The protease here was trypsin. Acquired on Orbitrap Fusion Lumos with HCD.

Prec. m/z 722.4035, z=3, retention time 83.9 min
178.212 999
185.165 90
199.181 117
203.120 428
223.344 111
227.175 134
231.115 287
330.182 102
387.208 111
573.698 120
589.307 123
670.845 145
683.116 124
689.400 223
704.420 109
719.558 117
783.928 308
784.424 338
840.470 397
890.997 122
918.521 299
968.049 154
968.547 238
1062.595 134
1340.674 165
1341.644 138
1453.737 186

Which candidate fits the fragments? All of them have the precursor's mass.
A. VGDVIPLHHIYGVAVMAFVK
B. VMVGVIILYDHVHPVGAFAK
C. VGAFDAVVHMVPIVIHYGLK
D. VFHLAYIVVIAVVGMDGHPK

B; VMVGVIILYDHVHPVGAFAK.

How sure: firm
Identified fragments:
199.181: int(II-CO)
203.120: a2
227.175: int(II)
231.115: b2
330.182: b3
387.208: b4
589.307: y11^2+
670.845: y12^2+
689.400: y7
783.928: y14^2+
784.424: y14^2+ isotope
840.470: y15^2+
918.521: y17^2+
968.049: y18^2+
968.547: y18^2+ isotope
1062.595: y10
1340.674: y12
1453.737: y13